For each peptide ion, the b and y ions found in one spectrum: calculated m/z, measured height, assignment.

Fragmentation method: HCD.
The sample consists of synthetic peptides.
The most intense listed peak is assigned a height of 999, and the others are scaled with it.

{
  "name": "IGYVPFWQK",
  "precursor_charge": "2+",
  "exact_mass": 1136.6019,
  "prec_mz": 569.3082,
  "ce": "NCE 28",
  "peak_list": [[147.113, 14, "y1"], [171.113, 67, "b2"], [275.171, 26, "y2"], [334.176, 383, "b3"], [353.190, 65, "y5^2"], [402.724, 8, "y6^2"], [433.245, 50, "b4"], [461.251, 67, "y3"], [484.255, 2, "y7^2"], [608.319, 29, "y4"], [677.366, 3, "b6"], [705.372, 999, "y5"], [804.440, 151, "y6"], [863.445, 2, "b7"], [967.504, 98, "y7"], [991.504, 3, "b8"], [1024.525, 274, "y8"]]
}

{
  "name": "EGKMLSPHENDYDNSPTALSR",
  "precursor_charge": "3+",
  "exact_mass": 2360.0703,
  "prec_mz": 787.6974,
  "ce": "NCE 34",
  "peak_list": [[175.119, 151, "y1"], [187.071, 15, "b2"], [262.151, 121, "y2"], [315.166, 80, "b3"], [322.690, 137, "y6^2"], [375.235, 99, "y3"], [440.721, 22, "b8^2"], [446.207, 200, "b4"], [446.272, 170, "y4"], [547.320, 214, "y5"], [559.291, 68, "b5"], [562.264, 17, "b10^2"], [562.273, 17, "y10^2"], [619.777, 33, "b11^2"], [619.786, 33, "y11^2"], [644.373, 999, "y6"], [646.323, 49, "b6"], [731.405, 325, "y7"], [743.376, 16, "b7"], [758.822, 21, "b13^2"], [809.858, 246, "y14^2"], [815.844, 21, "b14^2"], [845.448, 453, "y8"], [858.385, 255, "y15^2"], [880.435, 17, "b8"], [901.901, 44, "y16^2"], [960.474, 306, "y9"], [1009.477, 17, "b9"], [1023.963, 59, "y18^2"], [1116.521, 15, "y20^2"], [1123.520, 237, "b10"], [1123.538, 237, "y10"], [1238.547, 150, "b11"], [1238.565, 150, "y11"], [1352.608, 217, "y12"], [1481.650, 160, "y13"], [1618.709, 40, "y14"]]
}

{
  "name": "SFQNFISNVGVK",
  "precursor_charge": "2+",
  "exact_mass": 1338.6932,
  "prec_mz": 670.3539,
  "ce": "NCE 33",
  "peak_list": [[147.113, 309, "y1"], [235.108, 269, "b2"], [246.181, 144, "y2"], [303.203, 353, "y3"], [363.166, 127, "b3"], [402.271, 183, "y4"], [432.253, 26, "y8^2"], [477.209, 70, "b4"], [516.314, 173, "y5"], [553.304, 20, "y10^2"], [603.346, 999, "y6"], [624.278, 128, "b5"], [716.430, 768, "y7"], [863.499, 404, "y8"], [977.541, 449, "y9"], [1105.600, 112, "y10"]]
}

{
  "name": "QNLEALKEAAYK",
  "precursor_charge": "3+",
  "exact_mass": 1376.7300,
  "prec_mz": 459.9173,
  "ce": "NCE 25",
  "peak_list": [[147.113, 171, "y1"], [226.629, 11, "y4^2"], [243.109, 41, "b2"], [310.176, 109, "y2"], [355.198, 232, "y6^2"], [356.193, 15, "b3"], [381.213, 107, "y3"], [411.740, 215, "y7^2"], [447.258, 999, "y8^2"], [452.250, 193, "y4"], [485.235, 8, "b4"], [511.779, 705, "y9^2"], [534.788, 4, "b10^2"], [556.273, 20, "b5"], [568.322, 631, "y10^2"], [581.293, 318, "y5"], [616.320, 32, "b11^2"], [625.343, 254, "y11^2"], [669.357, 9, "b6"], [709.388, 168, "y6"], [822.472, 36, "y7"], [893.509, 46, "y8"], [1022.552, 18, "y9"], [1068.568, 6, "b10"]]
}

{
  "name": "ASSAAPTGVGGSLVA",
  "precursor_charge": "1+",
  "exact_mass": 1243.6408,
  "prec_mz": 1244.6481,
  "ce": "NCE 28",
  "peak_list": [[317.146, 41, "b4"], [388.183, 78, "b5"], [485.235, 33, "b6"], [503.282, 24, "y6"], [586.283, 29, "b7"], [602.351, 28, "y7"], [643.305, 92, "b8"], [659.372, 72, "y8"], [742.373, 333, "b9"], [760.420, 21, "y9"], [799.394, 75, "b10"], [856.416, 67, "b11"], [857.473, 999, "y10"], [928.510, 153, "y11"], [943.448, 113, "b12"], [1056.532, 167, "b13"], [1086.579, 19, "y13"], [1155.600, 207, "b14"]]
}

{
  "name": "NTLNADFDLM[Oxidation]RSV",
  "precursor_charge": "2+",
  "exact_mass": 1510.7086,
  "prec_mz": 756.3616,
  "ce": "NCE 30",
  "peak_list": [[118.086, 21, "y1"], [216.098, 999, "b2"], [329.182, 324, "b3"], [361.219, 195, "y3"], [443.225, 93, "b4"], [508.255, 195, "y4"], [514.262, 139, "b5"], [592.274, 46, "y10^2"], [621.339, 319, "y5"], [629.289, 51, "b6"], [648.816, 26, "y11^2"], [736.366, 360, "y6"], [883.434, 510, "y7"], [998.461, 638, "y8"], [1069.498, 530, "y9"], [1183.541, 916, "y10"], [1296.625, 350, "y11"]]
}

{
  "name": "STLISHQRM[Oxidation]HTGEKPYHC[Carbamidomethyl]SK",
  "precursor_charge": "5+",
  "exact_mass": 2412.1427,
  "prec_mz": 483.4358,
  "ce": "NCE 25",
  "peak_list": [[147.113, 68, "y1"], [189.087, 952, "b2"], [234.145, 112, "y2"], [396.179, 214, "y6^2"], [402.857, 137, "y10^3"], [460.226, 158, "y7^2"], [524.748, 211, "y8^2"], [531.234, 188, "y4"], [553.258, 508, "y9^2"], [592.275, 309, "y14^3"], [603.782, 140, "y10^2"], [666.972, 999, "y16^3"], [704.667, 260, "y17^3"]]
}

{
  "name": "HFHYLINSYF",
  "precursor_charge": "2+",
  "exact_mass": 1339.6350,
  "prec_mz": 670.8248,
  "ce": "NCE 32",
  "peak_list": [[166.086, 999, "y1"], [285.135, 93, "b2"], [329.150, 117, "y2"], [349.674, 200, "b5^2"], [406.216, 103, "b6^2"], [422.194, 105, "b3"], [463.238, 150, "b7^2"], [506.754, 179, "b8^2"], [585.257, 265, "b4"], [698.341, 416, "b5"], [811.425, 223, "b6"], [925.468, 95, "b7"]]
}

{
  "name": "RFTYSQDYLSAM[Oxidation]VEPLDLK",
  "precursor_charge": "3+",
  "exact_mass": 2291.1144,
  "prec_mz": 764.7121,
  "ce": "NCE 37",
  "peak_list": [[147.113, 142, "y1"], [260.197, 212, "y2"], [375.224, 79, "y3"], [405.224, 59, "b3"], [568.288, 130, "b4"], [585.361, 451, "y5"], [655.320, 82, "b5"], [714.403, 67, "y6"], [755.379, 42, "y13^2"], [783.378, 54, "b6"], [813.472, 77, "y7"], [898.405, 999, "b7"], [1031.544, 31, "y9"], [1061.469, 203, "b8"], [1118.576, 43, "y10"], [1174.553, 58, "b9"], [1261.585, 34, "b10"]]
}

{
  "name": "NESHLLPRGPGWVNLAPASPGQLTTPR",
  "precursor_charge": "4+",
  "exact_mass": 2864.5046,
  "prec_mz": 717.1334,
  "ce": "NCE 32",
  "peak_list": [[175.119, 212, "y1"], [244.093, 98, "b2"], [272.172, 173, "y2"], [358.208, 35, "y6^2"], [373.219, 79, "y3"], [435.246, 539, "y8^2"], [474.267, 353, "y4"], [478.762, 152, "y9^2"], [519.936, 66, "b14^3"], [562.807, 304, "y11^2"], [579.804, 99, "b11^2"], [581.268, 131, "b5"], [587.351, 251, "y5"], [666.350, 96, "b19^3"], [672.844, 324, "b12^2"], [694.352, 303, "b6"], [715.410, 134, "y6"], [717.708, 228, "b21^3"], [722.378, 272, "b13^2"], [772.431, 251, "y7"], [779.400, 999, "b14^2"], [835.942, 465, "b15^2"], [869.484, 581, "y8"], [871.460, 620, "b16^2"], [956.516, 262, "y9"], [999.021, 75, "b19^2"], [1027.553, 62, "y10"], [1124.606, 437, "y11"]]
}

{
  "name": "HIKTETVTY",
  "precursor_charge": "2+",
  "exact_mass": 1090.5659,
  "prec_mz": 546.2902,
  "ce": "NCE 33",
  "peak_list": [[182.081, 551, "y1"], [240.650, 2, "b4^2"], [251.150, 338, "b2"], [283.129, 999, "y2"], [305.171, 27, "b5^2"], [355.695, 130, "b6^2"], [379.245, 41, "b3"], [405.229, 148, "b7^2"], [455.753, 121, "b8^2"], [480.293, 43, "b4"], [483.245, 3, "y4"], [609.336, 116, "b5"], [710.383, 156, "b6"], [809.452, 263, "b7"], [841.430, 60, "y7"], [910.499, 49, "b8"], [954.514, 27, "y8"]]
}

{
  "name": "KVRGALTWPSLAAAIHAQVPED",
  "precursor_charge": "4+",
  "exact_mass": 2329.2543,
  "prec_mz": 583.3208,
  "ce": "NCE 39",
  "peak_list": [[134.045, 999, "y1"], [228.171, 33, "b2"], [263.087, 77, "y2"], [360.140, 643, "y3"], [363.735, 61, "b7^2"], [456.774, 275, "b8^2"], [548.817, 81, "b10^2"], [582.005, 44, "b17^3"], [605.359, 45, "b11^2"], [625.414, 154, "b6"], [640.877, 53, "b12^2"], [676.396, 49, "b13^2"], [711.914, 69, "b14^2"], [726.462, 264, "b7"], [872.504, 132, "b17^2"], [912.541, 467, "b8"], [936.534, 97, "b18^2"]]
}

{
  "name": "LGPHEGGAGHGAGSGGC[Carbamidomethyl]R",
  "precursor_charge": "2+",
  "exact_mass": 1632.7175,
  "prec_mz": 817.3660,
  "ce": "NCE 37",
  "peak_list": [[405.224, 179, "b4"], [683.787, 195, "y15^2"], [721.305, 323, "y8"], [760.824, 210, "y17^2"], [858.364, 246, "y9"], [915.385, 329, "y10"], [986.422, 185, "y11"], [1043.444, 183, "y12"], [1100.465, 999, "y13"], [1229.508, 539, "y14"], [1366.567, 257, "y15"]]
}